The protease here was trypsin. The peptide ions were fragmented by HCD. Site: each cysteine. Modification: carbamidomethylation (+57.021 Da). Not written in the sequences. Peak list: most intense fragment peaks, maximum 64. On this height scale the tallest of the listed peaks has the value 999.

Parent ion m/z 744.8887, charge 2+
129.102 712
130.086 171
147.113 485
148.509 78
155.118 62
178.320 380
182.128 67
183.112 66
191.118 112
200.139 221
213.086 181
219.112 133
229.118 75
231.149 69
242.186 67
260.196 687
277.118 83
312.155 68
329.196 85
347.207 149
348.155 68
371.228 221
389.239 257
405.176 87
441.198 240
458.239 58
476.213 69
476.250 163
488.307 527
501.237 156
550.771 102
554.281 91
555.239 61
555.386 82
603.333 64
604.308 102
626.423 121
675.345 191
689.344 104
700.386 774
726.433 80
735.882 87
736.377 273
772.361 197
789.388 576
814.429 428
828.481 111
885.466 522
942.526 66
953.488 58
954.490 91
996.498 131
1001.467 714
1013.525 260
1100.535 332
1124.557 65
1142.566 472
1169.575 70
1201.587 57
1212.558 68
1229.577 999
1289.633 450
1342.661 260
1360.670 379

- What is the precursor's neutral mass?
  Mass (neutral) 1487.763 Da, computed as (m/z − 1.00728) × 2.

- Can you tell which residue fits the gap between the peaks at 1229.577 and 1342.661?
  Gap of 113.084 observed, consistent with residue mass 113.084 for leucine or isoleucine (L/I).

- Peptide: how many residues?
  Residues: 13.

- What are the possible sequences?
  KAFEQANPDVEIK
ID confidence: firm, 99%

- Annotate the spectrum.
  m/z 147.113: y1
m/z 260.196: y2
m/z 389.239: y3
m/z 488.307: y4
m/z 603.333: y5
m/z 700.386: y6
m/z 814.429: y7
m/z 885.466: y8
m/z 1013.525: y9
m/z 1142.566: y10
m/z 1289.633: y11
m/z 1360.670: y12
m/z 200.139: b2
m/z 347.207: b3
m/z 476.250: b4
m/z 604.308: b5
m/z 675.345: b6
m/z 789.388: b7
m/z 1001.467: b9
m/z 501.237: b9++
m/z 1100.535: b10
m/z 550.771: b10++
m/z 1229.577: b11
m/z 1342.661: b12
m/z 129.102: y1-H2O
m/z 130.086: y1-NH3
m/z 242.186: y2-H2O
m/z 371.228: y3-H2O
m/z 996.498: y9-NH3
m/z 1124.557: y10-H2O
m/z 182.128: b2-H2O
m/z 183.112: b2-NH3
m/z 329.196: b3-H2O
m/z 458.239: b4-H2O
m/z 772.361: b7-NH3
m/z 1212.558: b11-NH3
m/z 1201.587: a11
m/z 735.882: prec-H2O++
m/z 736.377: prec-NH3++
m/z 191.118: AF-CO internal
m/z 213.086: PD internal
m/z 219.112: AF internal
m/z 229.118: VE internal
m/z 277.118: FE internal
m/z 312.155: PDV internal
m/z 348.155: AFE internal
m/z 405.176: FEQ internal
m/z 441.198: PDVE internal
m/z 476.213: AFEQ internal
m/z 554.281: PDVEI internal

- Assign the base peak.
  m/z: 1229.577 | Ion: b11 | Description: the first 11 residues (KAFEQANPDVE), charge 1+